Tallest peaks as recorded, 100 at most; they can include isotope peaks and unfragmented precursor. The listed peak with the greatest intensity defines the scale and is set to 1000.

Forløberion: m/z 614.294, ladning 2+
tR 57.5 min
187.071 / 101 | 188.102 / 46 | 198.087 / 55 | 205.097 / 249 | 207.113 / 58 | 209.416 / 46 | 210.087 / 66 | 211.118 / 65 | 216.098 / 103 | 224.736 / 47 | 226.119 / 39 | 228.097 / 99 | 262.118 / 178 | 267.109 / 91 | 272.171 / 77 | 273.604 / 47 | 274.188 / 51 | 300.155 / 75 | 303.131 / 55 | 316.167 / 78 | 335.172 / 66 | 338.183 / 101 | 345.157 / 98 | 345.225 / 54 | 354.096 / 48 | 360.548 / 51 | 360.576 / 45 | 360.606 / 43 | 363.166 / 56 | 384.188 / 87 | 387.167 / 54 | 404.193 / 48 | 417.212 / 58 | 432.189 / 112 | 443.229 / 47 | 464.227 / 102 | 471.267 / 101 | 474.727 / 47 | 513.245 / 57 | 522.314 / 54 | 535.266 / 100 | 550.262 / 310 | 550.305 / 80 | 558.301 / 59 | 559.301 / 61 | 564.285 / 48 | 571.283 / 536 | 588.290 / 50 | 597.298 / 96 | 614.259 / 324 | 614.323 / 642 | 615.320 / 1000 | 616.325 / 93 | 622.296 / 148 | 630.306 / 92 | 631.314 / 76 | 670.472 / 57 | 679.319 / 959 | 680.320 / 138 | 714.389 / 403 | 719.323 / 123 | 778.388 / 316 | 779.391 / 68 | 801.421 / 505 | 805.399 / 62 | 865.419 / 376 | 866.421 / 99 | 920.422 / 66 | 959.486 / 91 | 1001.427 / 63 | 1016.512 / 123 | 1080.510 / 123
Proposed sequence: FGGTSVGSAAAM[Oxidation]R (secure)
PTMs: oxidation on M12; Formula: C50H82N16O18S; Theoretical neutral mass: 1226.5714 Da; Share of listed intensity explained: 57%; Bonds covered: 9 of 12; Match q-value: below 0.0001; Species: Chlorobaculum tepidum; Precursor neutral mass: 1226.573 Da; Order taken from the database: A10-R13
Peak identities: 198.087 [int. GGT-H2O]; 205.097 [b2]; 216.098 [int. GGT]; 262.118 [b3]; 303.131 [int. GGTS]; 335.172 [a4]; 345.157 [b4-H2O]; 363.166 [b4]; 432.189 [b5-H2O]; 464.227 [y4]; 471.267 [y5-CH4SO]; 474.727 [y10-H2O^2]; 535.266 [y5]; 558.301 [y6-CH4SO]; 615.320 [y7-CH4SO]; 616.325 [y7-CH4SO M+1]; 622.296 [y6]; 679.319 [y7]; 680.320 [y7 M+1]; 714.389 [y8-CH4SO]; 778.388 [y8]; 779.391 [y8 M+1]; 801.421 [y9-CH4SO]; 865.419 [y9]; 866.421 [y9 M+1]; 959.486 [y11-CH4SO]; 1016.512 [y12-CH4SO]; 1080.510 [y12]

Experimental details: Species: Chlorobaculum tepidum TLS. Conditions of this sample: material: whole cell lysate; time: 40 hours post incubation. Digestion was done with trypsin. The experiment used HCD for fragmentation.